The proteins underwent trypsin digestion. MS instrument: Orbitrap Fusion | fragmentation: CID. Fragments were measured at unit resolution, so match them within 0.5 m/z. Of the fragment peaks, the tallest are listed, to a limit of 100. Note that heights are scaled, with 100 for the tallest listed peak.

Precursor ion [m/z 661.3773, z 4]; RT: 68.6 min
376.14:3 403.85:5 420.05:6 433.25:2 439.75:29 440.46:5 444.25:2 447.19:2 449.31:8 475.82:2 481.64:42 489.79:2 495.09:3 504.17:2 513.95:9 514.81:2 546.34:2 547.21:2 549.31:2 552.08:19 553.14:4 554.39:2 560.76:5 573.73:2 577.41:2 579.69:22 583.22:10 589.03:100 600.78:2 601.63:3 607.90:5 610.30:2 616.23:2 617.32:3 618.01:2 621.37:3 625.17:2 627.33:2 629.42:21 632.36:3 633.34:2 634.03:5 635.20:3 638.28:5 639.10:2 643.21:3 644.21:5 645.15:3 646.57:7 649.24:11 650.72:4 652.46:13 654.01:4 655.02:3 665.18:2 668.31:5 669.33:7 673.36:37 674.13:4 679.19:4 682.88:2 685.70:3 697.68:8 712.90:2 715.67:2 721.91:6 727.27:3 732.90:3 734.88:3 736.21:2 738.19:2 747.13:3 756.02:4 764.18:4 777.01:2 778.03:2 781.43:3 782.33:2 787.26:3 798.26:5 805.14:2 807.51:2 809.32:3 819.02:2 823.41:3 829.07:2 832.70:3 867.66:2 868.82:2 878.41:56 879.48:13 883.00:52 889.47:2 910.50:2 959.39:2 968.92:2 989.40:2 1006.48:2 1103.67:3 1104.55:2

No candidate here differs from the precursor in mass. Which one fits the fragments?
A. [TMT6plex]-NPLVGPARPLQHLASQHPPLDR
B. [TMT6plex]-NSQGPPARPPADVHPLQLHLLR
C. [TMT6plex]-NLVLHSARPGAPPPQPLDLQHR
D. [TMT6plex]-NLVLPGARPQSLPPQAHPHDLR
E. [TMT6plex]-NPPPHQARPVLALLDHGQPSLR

Best fit: C

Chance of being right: 99%
Peak assignments: y5 (668.31), y6 (781.43), y7 (878.41), y7(2+) (439.75), y11(2+) (649.24), b4 (669.33), b11(2+) (673.36), b12(3+) (481.64), b13(3+) (513.95), b15(2+) (883.00), b15(3+) (589.03), b18(3+) (697.68), b4-NH3 (652.46), y9(2+) or b8-H2O(2+) (552.08), y7+i (879.48)